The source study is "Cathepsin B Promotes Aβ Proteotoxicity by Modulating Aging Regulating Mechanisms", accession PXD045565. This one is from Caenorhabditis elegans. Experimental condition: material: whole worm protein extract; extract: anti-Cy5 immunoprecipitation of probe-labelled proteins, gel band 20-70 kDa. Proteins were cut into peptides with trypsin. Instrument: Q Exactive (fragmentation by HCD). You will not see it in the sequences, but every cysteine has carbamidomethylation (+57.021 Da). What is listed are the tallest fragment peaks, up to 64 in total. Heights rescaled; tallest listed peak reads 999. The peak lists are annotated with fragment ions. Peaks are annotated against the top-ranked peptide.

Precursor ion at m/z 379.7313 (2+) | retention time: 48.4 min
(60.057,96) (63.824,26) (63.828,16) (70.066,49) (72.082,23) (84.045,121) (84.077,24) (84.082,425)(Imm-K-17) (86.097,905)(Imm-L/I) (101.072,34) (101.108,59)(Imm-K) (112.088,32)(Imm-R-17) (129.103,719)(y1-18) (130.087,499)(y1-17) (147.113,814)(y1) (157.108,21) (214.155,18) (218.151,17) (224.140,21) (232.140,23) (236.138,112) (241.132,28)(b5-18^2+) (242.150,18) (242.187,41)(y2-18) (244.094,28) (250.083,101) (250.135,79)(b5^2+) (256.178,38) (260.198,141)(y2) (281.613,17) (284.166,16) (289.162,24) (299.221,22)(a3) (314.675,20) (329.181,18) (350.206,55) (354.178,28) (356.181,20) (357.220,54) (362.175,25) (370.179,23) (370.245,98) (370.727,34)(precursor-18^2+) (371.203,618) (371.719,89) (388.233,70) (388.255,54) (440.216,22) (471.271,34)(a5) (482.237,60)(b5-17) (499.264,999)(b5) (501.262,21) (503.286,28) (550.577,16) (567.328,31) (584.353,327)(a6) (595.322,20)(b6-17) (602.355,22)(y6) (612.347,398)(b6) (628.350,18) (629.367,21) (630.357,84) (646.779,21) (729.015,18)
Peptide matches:
- RGLGDIK (fair)